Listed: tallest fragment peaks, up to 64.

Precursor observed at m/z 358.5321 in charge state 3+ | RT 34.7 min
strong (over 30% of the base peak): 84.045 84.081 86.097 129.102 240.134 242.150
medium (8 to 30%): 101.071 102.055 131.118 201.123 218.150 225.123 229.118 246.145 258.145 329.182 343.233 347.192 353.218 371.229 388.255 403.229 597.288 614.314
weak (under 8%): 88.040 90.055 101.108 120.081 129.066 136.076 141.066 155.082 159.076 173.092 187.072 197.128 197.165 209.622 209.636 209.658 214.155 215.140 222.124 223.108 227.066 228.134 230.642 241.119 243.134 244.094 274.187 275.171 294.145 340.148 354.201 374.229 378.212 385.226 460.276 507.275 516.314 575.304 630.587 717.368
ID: KEIQDLEKA
Estimated probability: 99%
Modifications: none; Calculated monoisotopic mass: 1072.5764 Da; Explained intensity: 70%; Bond coverage: 7 of 8; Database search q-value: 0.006; Taxon: Homo sapiens; Measured neutral mass: 1072.574 Da; Residues whose order the peaks leave open: K1-E2
Interpreted peaks: y1 (90.055), y2 (218.150), y3 (347.192), y4 (460.276), y4^2 (230.642), y5 (575.304), b2 (258.145), b3 (371.229), b5 (614.314), y2-NH3 (201.123), y3-H2O (329.182), b2-H2O (240.134), b2-NH3 (241.119), b3-H2O (353.218), b3-NH3 (354.201), b5-NH3 (597.288), a1 (101.108), a3 (343.233), int(IQ-CO) (214.155), int(EI-CO) (215.140), int(EI-H2O) (225.123), int(DL) (229.118), int(IQ) (242.150), int(EI) (243.134), int(QD) (244.094), Imm-E-H2O (84.045), Imm-K-NH3 (84.081), Imm-L/I (86.097), Imm-D (88.040), Imm-Q (101.071), Imm-E (102.055)

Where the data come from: Sample origin: Homo sapiens. Tumor homogenized in CHAPS lysis buffer; MHC class I peptides immunoprecipitated with W6/32 antibody beads, dried; nano-LC C18 56-min gradient on Q Exactive HF, data-dependent top-20 MS/MS. Recorded for this sample: material: ovarian tumor tissue; clinical group: high-grade serous ovarian carcinoma; extract: MHC class I immunoprecipitated peptides (W6/32). Digestion protocol: none (no protease). Instrument = Q Exactive HF.